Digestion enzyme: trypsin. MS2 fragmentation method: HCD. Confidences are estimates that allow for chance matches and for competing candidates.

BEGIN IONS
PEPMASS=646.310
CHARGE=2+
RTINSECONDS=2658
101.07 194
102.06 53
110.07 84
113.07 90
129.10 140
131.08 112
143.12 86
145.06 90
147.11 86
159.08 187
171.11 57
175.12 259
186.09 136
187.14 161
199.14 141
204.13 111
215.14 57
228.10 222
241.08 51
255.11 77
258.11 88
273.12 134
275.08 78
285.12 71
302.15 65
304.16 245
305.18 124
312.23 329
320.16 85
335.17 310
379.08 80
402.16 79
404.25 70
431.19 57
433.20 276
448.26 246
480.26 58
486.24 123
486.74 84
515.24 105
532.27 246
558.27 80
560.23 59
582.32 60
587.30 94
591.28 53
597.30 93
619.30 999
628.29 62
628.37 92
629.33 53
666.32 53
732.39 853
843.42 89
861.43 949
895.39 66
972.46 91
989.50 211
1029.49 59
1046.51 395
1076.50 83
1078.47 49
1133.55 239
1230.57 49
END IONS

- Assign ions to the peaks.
  y1 = 175.12, y2 = 304.16, y3 = 433.20, y4 = 532.27, y5 = 619.30, y6 = 732.39, y7 = 861.43, y8 = 989.50, y9 = 1046.51, y10 = 1133.55, b2 = 159.08, b5 = 431.19, b6 = 560.23, y4-NH3 = 515.24, y7-H2O = 843.42, y8-NH3 = 972.46, y8-H2O²⁺ = 486.24, y8-NH3²⁺ = 486.74, y9-NH3 = 1029.49, y10-H2O²⁺ = 558.27, b3-H2O = 228.10, b4-H2O = 285.12, a2 = 131.08, internal-SG = 145.06, internal-GQ = 186.09, internal-SGQ-H2O = 255.11, internal-QE = 258.11, internal-SGQ = 273.12, internal-SGQE = 402.16, imm(Q) = 101.07, imm(E) = 102.06

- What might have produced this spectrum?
  ASSGQELSVEER
P(correct): 99%

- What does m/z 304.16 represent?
  m/z 304.16 is y2: the last 2 residues (ER), charge 1+.

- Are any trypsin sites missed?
  None were missed.